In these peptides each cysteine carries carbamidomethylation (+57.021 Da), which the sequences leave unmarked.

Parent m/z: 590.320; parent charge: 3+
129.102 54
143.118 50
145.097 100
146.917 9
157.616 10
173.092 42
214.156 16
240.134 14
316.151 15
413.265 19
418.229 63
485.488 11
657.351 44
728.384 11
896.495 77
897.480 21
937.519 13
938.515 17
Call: TASSDIAVKPAAPAAPSSK
Estimated confidence: 0.90
Other contenders: none in contention
Mods: none; Theoretical neutral mass: 1767.9367 Da; Explained intensity: 72%; Source protein: Pre-mRNA polyadenylation factor Fip1 domain-containing protein (BJF96_g5496, A0A2J8C2S8); Order not shown by the fragments: T1-A2, S3-K9, P10-A11, P13-A15, P16-K19
Annotation: 418.229 is y4, 657.351 is y7, 728.384 is y8, 896.495 is y10, 173.092 is b2, 129.102 is y1-H2O, 145.097 is a2, 240.134 is PAA internal, 316.151 is SDI internal

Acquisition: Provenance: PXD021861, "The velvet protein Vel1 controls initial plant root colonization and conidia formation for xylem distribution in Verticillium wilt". organism=Verticillium dahliae JR2. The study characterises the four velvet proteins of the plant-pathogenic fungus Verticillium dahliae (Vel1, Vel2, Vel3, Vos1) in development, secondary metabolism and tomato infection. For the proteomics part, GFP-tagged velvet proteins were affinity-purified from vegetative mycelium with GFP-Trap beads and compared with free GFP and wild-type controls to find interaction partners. Experimental condition: strain: JR2; material: mycelium; medium: potato dextrose medium; time: 72 h growth; extract: GFP-Trap affinity pull-down. The proteins were cleaved with trypsin. The measurements were made on Q Exactive HF. Fragment m/z values are singly charged equivalents where a charge could be assigned, and as recorded otherwise.